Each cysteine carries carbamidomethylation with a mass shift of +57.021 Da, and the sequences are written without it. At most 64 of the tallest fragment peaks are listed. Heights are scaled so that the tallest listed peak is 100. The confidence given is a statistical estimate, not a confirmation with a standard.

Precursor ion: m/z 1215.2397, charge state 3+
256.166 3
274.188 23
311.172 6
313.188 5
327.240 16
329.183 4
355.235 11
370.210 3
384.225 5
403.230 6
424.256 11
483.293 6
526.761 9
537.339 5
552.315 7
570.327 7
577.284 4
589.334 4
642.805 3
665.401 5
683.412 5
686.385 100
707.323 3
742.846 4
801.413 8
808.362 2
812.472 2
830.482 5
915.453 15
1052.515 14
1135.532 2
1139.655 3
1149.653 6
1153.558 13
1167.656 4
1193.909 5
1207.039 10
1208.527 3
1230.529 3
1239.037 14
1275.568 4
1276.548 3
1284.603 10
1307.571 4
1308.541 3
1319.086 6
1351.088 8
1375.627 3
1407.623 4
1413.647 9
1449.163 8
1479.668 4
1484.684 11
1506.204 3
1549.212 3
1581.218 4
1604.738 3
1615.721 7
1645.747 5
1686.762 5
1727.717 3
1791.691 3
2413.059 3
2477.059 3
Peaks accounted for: y2 +VR = 274.19; y3 +E = 403.23; y5 +SV = 589.33; y6 +P = 686.39; y7 +D = 801.41; y8 +N = 915.45; y9 +H = 1052.52; y9(2+) = 526.76; y10 +T = 1153.56; y10(2+) = 577.28; y11 +M = 1284.60; y11(2+) = 642.81; y12 +E = 1413.65; y12(2+) = 707.32; y13 +A = 1484.68; y13(2+) = 742.85; y14 +M = 1615.72; y14(2+) = 808.36; y15 +A = 1686.76; y22 = 2477.06; y22(2+) = 1239.04; y23(2+) +H = 1307.57; y24(2+) +S = 1351.09; y25(2+) +I = 1407.62; y28(2+) +SIF = 1581.22; b4 = 355.24; b5 +Q = 483.29; b6 +S = 570.33; b7 +I = 683.41; b8 +F = 830.48; b11 +ISH = 1167.66; b27(2+) = 1479.67; y22-64 = 2413.06; y22-64(2+) = 1207.04; y22-17(2+) = 1230.53; y23-64(2+) = 1275.57; y24-64(2+) = 1319.09; y25-64(2+) = 1375.63; y28-64(2+) = 1549.21; b6-18 = 552.32; b7-18 = 665.40; b8-18 = 812.47; b11-18 = 1149.65; a4 = 327.24; a11 = 1139.66; prec-64(3+) = 1193.91; internal AAI = 256.17; internal IQS-18 = 311.17; internal AIQ = 313.19; internal IQS = 329.18; internal AAIQ = 384.23
Proposed peptide: VAAIQSIFISHPTGEM(+15.99)MQAMAEMTHNDPSVEVR [55%]; alternatively VAAIQSIFISHPTGEMM(+15.99)QAMAEMTHNDPSVEVR [45%]

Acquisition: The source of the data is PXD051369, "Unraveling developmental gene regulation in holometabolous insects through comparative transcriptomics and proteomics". Sample species: Bombyx mori. The sample: material: whole animal; time: egg, freshly laid (white); stage: egg. The peptides come from proteins digested with trypsin. Fragmentation by HCD; spectra measured on Orbitrap Exploris 480.